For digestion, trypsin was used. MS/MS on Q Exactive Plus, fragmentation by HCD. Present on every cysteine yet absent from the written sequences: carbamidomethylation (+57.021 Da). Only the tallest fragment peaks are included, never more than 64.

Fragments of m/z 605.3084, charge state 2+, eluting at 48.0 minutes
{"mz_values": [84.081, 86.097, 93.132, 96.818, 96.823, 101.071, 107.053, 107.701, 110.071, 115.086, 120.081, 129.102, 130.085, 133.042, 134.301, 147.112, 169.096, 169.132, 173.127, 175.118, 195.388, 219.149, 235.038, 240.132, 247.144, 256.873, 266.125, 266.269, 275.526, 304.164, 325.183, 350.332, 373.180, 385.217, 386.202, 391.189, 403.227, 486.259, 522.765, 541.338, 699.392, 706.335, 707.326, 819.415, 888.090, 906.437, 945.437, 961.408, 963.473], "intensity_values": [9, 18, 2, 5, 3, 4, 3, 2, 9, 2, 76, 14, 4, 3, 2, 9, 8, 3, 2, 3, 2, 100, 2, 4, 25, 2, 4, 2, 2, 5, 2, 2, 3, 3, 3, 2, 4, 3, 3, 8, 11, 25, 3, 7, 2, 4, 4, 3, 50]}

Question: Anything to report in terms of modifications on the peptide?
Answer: No modifications to list.

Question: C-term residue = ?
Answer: Lysine, symbol K.

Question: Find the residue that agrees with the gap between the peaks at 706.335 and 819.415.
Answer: The difference is 113.080, which corresponds to leucine or isoleucine (L/I), residue mass 113.084.

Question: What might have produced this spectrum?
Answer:
#1 FVGSLTSDQQK [99%]

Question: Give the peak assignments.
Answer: 147.112 [y1+], 403.227 [y3+], 706.335 [y6+], 819.415 [y7+], 906.437 [y8+], 963.473 [y9+], 247.144 [b2+], 304.164 [b3+], 391.189 [b4+], 129.102 [y1-H2O+], 130.085 [y1-NH3+], 385.217 [y3-H2O+], 386.202 [y3-NH3+], 522.765 [y10-H2O++], 373.180 [b4-H2O+], 486.259 [b5-H2O+], 219.149 [a2+], 84.081 [immonium K-NH3], 86.097 [immonium L/I], 101.071 [immonium Q], 120.081 [immonium F]